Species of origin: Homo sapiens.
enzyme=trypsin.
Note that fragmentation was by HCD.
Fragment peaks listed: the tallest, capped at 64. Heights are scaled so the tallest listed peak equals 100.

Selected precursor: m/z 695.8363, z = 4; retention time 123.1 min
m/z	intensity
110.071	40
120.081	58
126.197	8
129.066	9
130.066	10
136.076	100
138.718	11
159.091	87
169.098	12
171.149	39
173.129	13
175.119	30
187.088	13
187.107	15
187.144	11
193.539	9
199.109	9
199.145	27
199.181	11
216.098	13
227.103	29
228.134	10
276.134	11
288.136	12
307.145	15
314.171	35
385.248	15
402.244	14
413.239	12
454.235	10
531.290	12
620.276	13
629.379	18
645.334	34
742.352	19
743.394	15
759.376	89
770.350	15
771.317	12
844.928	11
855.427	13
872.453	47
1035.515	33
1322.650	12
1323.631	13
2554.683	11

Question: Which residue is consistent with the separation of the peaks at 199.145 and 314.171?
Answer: The match is aspartate (D): gap 115.026, residue mass 115.027.

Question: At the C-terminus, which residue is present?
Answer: R = arginine.

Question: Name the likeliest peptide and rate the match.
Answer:
  VVDVSQDDPEVQFTWYINNEQVR (near certain)

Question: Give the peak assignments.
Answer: y1+ = 175.119; y3+ = 402.244; y4+ = 531.290; y5+ = 645.334; y6+ = 759.376; y7+ = 872.453; y8+ = 1035.515; y10+ = 1322.650; b2+ = 199.145; b3+ = 314.171; b4+ = 413.239; y6-NH3+ = 742.352; y7-NH3+ = 855.427; a2+ = 171.149; int(VS-H2O) = 169.098; int(VS) = 187.107; int(PE-CO) = 199.109; int(SQ) = 216.098; int(PE) = 227.103; int(VQ) = 228.134; int(QF) = 276.134; int(TW) = 288.136; imm. F = 120.081; imm. Y = 136.076; imm. W = 159.091